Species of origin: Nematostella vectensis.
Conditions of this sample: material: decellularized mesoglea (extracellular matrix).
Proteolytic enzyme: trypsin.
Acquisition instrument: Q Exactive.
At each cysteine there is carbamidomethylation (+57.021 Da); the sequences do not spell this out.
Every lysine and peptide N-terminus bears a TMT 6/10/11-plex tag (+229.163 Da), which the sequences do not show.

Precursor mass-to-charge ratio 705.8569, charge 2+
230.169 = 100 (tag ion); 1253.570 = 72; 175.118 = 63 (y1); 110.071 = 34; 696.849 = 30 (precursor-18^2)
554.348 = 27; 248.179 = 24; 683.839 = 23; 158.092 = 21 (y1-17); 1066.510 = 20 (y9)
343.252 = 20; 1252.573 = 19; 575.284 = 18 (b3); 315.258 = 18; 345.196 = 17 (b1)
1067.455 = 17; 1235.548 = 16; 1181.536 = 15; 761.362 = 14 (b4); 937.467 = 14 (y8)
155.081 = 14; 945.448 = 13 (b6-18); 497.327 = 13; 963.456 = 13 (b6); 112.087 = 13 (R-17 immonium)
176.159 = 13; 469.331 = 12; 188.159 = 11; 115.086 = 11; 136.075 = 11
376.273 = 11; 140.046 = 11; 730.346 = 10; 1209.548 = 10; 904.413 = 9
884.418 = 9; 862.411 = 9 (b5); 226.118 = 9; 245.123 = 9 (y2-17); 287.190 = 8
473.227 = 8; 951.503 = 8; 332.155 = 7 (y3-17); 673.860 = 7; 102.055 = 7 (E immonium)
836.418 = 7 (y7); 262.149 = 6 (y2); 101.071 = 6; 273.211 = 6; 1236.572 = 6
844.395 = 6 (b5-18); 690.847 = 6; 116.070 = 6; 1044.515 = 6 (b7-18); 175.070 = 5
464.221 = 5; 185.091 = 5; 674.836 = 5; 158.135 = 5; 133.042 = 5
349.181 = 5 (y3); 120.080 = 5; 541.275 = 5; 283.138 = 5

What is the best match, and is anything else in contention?
DETWTTVSSR
Certainty: high, 99%
Alternative assignments: n/a